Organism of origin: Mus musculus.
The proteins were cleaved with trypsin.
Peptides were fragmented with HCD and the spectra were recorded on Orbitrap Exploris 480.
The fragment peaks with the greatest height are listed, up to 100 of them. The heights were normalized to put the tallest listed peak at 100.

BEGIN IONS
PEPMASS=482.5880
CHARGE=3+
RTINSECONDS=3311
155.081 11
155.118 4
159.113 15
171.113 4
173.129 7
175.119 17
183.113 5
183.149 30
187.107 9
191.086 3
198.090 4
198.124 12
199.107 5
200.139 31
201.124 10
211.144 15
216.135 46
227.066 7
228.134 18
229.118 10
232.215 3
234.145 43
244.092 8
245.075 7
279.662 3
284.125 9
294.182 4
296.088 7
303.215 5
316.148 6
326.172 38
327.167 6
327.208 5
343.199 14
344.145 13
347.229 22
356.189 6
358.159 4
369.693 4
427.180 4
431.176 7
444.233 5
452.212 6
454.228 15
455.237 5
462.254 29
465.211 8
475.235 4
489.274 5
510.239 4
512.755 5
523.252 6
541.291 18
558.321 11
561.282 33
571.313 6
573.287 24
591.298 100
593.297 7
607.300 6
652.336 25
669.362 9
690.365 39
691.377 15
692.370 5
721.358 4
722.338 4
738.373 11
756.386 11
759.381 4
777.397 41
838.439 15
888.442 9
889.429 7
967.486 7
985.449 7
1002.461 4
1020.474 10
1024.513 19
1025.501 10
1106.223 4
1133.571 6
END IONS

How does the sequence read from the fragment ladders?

Precursor (3+) at m/z 482.5880: neutral mass 1444.742 Da.

y-ion ladder, read starting at the C-terminus, from H2O plus a proton (19.018):
y2 234.145: +215.127 = possibly K + S (order not shown)
y3 347.229: +113.084 = L/I
y4 462.254: +115.025 = D
y5 591.298: +129.044 = E
y6 690.365: +99.067 = V
y7 777.397: +87.032 = S
y9 1020.474: +243.077 = possibly D + Q, or E + N (order not shown)
y10 1133.571: +113.097 = L/I
Last y ion to whole peptide (MH+): 312.18 = an open gap

The b-ion series, read from the N-terminus, with a start of 1.007 (one proton):
b2 216.135: +215.128 = possibly K + S (order not shown)
b? 541.291: +325.156 = an open gap
b? 669.362: +128.071 = Q
b? 756.386: +87.024 = S

b 216.135 plus y 1133.571 differs from the neutral mass plus two protons by 97.05 = P
b 541.291 plus y 1020.474 differs from the neutral mass plus two protons by 115.01 = D

Putting the steps together: [gap 215.128]PLDQSVEDL[gap 215.127]. This is not a full sequence. L is written for L/I.

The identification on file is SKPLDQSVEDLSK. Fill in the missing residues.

The gap of 215.128 is SK, calculated 215.127.
The gap of 215.127 is SK, calculated 215.127.
Its calculated mass is 1444.741 Da, and the precursor gives 1444.742.

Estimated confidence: firm
Assigned peaks:
mz,ion
159.113,int SV-28
173.129,int LS-28
183.113,int LS-18
183.149,int PL-28
187.107,int SV
198.124,b2-18
199.107,b2-17
201.124,int LS
211.144,int PL
216.135,b2
227.066,int ED-18
229.118,int LD
234.145,y2
244.092,int DQ
245.075,int ED
316.148,int SVE
326.172,b6-18^2
344.145,int VED
347.229,y3
358.159,int EDL
369.693,b7-18^2
431.176,int SVED
444.233,y8-18^2
454.228,int PLDQ
462.254,y4
541.291,b5
573.287,y5-18
591.298,y5
607.300,y11-17^2
652.336,b6-17
669.362,b6
690.365,y6
738.373,b7-18
756.386,b7
759.381,y7-18
777.397,y7
838.439,b8-17
888.442,y8-17
967.486,b9-17
1002.461,y9-18
1020.474,y9
1133.571,y10